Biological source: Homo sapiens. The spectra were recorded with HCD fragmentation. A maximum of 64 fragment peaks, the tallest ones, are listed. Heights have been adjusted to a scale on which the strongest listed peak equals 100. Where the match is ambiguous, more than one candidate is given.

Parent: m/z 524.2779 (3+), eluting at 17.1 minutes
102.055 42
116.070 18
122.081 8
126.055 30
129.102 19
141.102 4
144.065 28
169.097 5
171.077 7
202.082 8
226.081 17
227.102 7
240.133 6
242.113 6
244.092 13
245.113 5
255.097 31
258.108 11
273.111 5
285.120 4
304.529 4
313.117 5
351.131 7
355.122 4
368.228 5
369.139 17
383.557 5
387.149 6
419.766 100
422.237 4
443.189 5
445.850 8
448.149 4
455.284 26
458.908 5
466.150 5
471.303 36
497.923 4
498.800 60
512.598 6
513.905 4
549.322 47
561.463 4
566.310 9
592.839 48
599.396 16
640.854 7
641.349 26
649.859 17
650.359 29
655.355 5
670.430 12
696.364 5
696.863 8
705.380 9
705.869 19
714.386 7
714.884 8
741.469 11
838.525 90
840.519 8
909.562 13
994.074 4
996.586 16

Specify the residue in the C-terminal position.
Alanine (A).

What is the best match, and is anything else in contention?
(ac)-TENSTSAPAAKPKRA
Chance of being right: 99%

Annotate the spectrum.
419.766 [y8++]; 838.525 [y8]; 498.800 [y10++]; 592.839 [y12++]; 549.322 [y11++]; 102.055 [immonium E]; 471.303 [y4]; 255.097 [b2-H2O]; 144.065 [b1]; 641.349 [y13-NH3++]; 455.284 [y9++]; 705.869 [y14-NH3++]; 116.070 [a1]; 369.139 [b3-H2O]; 226.081 [int EN-H2O]; 649.859 [y13++]; 599.396 [y5]; 996.586 [y10]; 909.562 [y9]; 244.092 [int EN]; 670.430 [y6]; 741.469 [y7]; 705.380 [y14-H2O++]; 714.884 [y14++ 13C]; 202.082 [int NS]; 640.854 [y13-H2O++]; 714.386 [y14++]; 240.133 [int APA]; 387.149 [b3]; 169.097 [int AP]; 368.228 [int PAAK]; 245.113 [a2]; 141.102 [int AP-CO]

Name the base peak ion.
The annotation at m/z 419.766 is y8++, which stands for the last 8 residues (PAAKPKRA), charge 2+.